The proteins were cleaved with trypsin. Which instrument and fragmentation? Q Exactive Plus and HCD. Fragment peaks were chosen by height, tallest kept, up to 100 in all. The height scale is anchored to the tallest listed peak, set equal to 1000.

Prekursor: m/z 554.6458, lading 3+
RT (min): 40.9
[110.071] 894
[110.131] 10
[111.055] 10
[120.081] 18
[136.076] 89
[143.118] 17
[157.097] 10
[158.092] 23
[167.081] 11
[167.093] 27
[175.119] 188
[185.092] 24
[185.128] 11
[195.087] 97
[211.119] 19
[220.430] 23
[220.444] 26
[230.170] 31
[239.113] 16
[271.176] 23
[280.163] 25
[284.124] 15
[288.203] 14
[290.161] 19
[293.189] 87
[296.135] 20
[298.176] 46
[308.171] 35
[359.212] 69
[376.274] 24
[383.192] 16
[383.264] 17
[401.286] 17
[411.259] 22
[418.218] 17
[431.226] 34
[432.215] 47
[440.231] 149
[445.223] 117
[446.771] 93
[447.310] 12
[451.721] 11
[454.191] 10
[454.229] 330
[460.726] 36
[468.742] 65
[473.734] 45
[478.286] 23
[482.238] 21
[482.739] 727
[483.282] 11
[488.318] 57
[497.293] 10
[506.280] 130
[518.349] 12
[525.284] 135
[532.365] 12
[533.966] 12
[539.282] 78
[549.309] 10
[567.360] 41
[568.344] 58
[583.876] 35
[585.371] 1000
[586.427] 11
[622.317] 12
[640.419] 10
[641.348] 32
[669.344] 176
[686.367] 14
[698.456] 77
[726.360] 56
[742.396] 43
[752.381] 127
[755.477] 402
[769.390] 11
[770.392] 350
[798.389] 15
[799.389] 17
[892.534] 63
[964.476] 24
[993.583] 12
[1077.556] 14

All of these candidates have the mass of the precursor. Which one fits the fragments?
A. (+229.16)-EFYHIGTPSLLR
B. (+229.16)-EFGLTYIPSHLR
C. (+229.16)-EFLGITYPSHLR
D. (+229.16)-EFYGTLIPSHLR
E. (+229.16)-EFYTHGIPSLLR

Selected: E, (+229.16)-EFYTHGIPSLLR. Count the b and y ions that match: 13 for A, 4 for B, 4 for C, 8 for D and 21 for E.

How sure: 99%
What each peak is:
mz,ion
585.371,y5
110.071,immonium H
482.739,b6++
755.477,y7
770.392,b4
454.229,b5++
175.119,y1
669.344,b3
506.280,b2
752.381,b4-H2O
445.223,b5-H2O++
195.087,internal HG
446.771,y8++
136.076,immonium Y
293.189,y5++
539.282,b7++
698.456,y6
359.212,b1
892.534,y8
568.344,y5-NH3
488.318,y4
298.176,internal IPS
473.734,b6-H2O++
742.396,a4
567.360,y5-H2O
308.171,internal HGI
641.348,a3
230.170,intact tag
167.093,internal HG-CO
280.163,internal IPS-H2O
964.476,b6
185.092,internal PS
158.092,y1-NH3
478.286,a2
271.176,y2-NH3
411.259,internal IPSL
296.135,internal THG
211.119,internal TH-CO
120.081,immonium F
401.286,y3
239.113,internal TH
288.203,y2
1077.556,b7
622.317,b9-H2O++
993.583,y9
167.081,internal PS-H2O
157.097,internal PS-CO
497.293,y9++